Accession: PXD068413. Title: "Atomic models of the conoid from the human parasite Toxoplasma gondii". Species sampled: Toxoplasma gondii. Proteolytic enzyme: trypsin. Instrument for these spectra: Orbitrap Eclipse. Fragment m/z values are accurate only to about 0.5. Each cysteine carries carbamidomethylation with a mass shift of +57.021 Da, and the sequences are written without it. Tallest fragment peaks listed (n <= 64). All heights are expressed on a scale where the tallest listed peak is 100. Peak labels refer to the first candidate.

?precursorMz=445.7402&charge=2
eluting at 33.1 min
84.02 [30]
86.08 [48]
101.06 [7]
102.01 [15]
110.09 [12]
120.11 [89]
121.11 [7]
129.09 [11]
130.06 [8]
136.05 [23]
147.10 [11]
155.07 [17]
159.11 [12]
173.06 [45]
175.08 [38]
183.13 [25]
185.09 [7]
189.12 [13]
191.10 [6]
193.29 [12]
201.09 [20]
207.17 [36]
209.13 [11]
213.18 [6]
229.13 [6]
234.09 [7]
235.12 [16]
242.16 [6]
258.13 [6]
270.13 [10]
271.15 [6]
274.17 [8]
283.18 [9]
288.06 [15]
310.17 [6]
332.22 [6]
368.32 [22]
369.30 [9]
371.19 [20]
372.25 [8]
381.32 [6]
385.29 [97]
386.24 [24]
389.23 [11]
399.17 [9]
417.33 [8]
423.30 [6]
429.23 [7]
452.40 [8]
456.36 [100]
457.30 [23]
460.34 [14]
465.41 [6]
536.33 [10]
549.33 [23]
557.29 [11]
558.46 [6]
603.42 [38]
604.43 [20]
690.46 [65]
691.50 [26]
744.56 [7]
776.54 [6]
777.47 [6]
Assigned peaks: L/I immonium = 86.08, a1 = 102.01, F immonium = 120.11, a2 = 173.06, y1 = 175.08, b2-H2O = 183.13, b2 = 201.09, b3-H2O = 270.13, b3 = 288.06, y7²⁺ = 381.32, y3 = 385.29, y3 iso1 = 386.24, b4-H2O = 417.33, y4 = 456.36, y4 iso1 = 457.30, y5 = 603.42, y5 iso1 = 604.43, y6 = 690.46, y6 iso1 = 691.50
Ranked matches:
- EASFAPLR	secure, 99%
PTMs: none; Calculated mass: 889.4658 Da; Intensity explained: 59%; Bonds covered: 6 of 7; Protein: NUP210 Ig-like domain-containing protein (TGME49_297745, S8GJZ6); Protein positions: 1571-1578; Organism: Toxoplasma gondii; Order taken from the database: P6-L7